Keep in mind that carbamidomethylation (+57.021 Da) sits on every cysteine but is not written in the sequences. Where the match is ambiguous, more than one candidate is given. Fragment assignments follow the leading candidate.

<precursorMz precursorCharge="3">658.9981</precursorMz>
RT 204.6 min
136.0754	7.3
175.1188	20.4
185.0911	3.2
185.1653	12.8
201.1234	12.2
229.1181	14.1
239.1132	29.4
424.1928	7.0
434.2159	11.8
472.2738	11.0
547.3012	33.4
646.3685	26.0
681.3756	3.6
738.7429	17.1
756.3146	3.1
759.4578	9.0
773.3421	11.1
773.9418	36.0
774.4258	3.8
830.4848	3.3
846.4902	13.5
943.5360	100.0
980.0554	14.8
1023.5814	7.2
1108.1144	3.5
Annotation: y1 at 175.1188; PS internal at 185.0911; a2 at 201.1234; b2 at 229.1181; y3 at 434.2159; y8++ at 472.2738; y4 at 547.3012; y5 at 646.3685; b7-NH3 at 756.3146; y6 at 759.4578; b7 at 773.3421; y7 at 846.4902; y8 at 943.5360
Match: VEMNLDAMQPSLVLMQR, probability 0.90 or VEMNLNAMEPSLVLMQR, probability 0.05
Different peptides fit this precursor.
Chemical formula: C83H143N23O26S3 | Calculated monoisotopic mass: 1973.9737 Da | Precursor mass error: -0.6 ppm | Matched intensity: 65% | Bond coverage: 9 of 16 | Protein: DUF1513 domain-containing protein (PP_0908, Q88PE2) | Protein positions: 189-205 | Taxon: Pseudomonas putida | Order taken from the database: V1-E2, M3-A7, M8-Q9, M15-Q16

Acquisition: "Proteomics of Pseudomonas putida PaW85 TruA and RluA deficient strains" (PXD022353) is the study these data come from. Biological source: Pseudomonas putida KT2440. The protease here was trypsin. The peptides were measured on LTQ Orbitrap XL.